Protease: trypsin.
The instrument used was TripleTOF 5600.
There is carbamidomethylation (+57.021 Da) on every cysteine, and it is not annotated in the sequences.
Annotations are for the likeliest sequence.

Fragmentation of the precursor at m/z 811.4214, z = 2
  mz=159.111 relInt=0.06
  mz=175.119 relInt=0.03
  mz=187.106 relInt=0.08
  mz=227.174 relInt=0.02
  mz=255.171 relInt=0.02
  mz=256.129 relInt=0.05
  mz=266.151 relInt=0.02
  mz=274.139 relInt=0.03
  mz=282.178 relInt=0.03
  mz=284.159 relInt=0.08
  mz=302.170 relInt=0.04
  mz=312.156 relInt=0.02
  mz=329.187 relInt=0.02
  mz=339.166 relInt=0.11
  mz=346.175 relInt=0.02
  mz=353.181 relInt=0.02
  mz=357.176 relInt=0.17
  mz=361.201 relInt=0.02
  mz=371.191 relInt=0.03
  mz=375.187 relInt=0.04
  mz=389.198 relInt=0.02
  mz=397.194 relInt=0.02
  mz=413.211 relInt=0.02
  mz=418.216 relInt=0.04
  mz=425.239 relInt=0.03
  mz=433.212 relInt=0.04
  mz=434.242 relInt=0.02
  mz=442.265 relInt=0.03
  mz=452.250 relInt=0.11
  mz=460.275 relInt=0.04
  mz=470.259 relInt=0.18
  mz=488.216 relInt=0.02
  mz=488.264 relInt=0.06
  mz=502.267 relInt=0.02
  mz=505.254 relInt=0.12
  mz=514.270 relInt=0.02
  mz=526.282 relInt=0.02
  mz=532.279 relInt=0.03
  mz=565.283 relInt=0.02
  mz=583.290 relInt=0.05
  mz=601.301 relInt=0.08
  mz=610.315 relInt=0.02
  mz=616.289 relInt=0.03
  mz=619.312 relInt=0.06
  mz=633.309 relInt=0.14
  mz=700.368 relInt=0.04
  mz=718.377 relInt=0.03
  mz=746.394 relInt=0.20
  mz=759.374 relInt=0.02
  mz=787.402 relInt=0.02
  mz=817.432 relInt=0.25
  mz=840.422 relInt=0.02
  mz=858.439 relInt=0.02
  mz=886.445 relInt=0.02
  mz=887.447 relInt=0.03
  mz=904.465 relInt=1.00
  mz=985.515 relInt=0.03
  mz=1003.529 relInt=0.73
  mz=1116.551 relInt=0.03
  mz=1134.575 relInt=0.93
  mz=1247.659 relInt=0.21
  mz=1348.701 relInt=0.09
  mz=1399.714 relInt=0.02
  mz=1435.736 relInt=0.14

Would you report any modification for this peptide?
No modification to report.

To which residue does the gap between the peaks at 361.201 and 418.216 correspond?
It works out to 57.015, which fits glycine (G) (residue mass 57.021).

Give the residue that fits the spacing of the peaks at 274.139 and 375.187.
It works out to 101.048, which fits threonine (T) (residue mass 101.048).

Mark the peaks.
159.111 [a2+], 175.119 [y1+], 187.106 [b2+], 256.129 [b3-H2O+], 274.139 [b3+], 284.159 [int STL-H2O], 302.170 [int STL], 357.176 [b4-H2O+], 361.201 [y2+], 375.187 [b4+], 418.216 [y3+], 433.212 [int STLM], 460.275 [a5+], 470.259 [b5-H2O+], 488.264 [b5+], 502.267 [y9++], 505.254 [y4+], 601.301 [b6-H2O+], 616.289 [y5-NH3+], 619.312 [b6+], 633.309 [y5+], 700.368 [b7-H2O+], 718.377 [b7+], 746.394 [y6+], 787.402 [b8-H2O+], 817.432 [y7+], 858.439 [b9-H2O+], 886.445 [y8-H2O+], 887.447 [y8-NH3+], 904.465 [y8+], 985.515 [y9-H2O+], 1003.529 [y9+], 1116.551 [y10-H2O+], 1134.575 [y10+], 1247.659 [y11+], 1348.701 [y12+], 1435.736 [y13+]

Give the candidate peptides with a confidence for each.
SVSTLMVSALQSGWR
Assignment confidence: 0.99
Other contenders: none in contention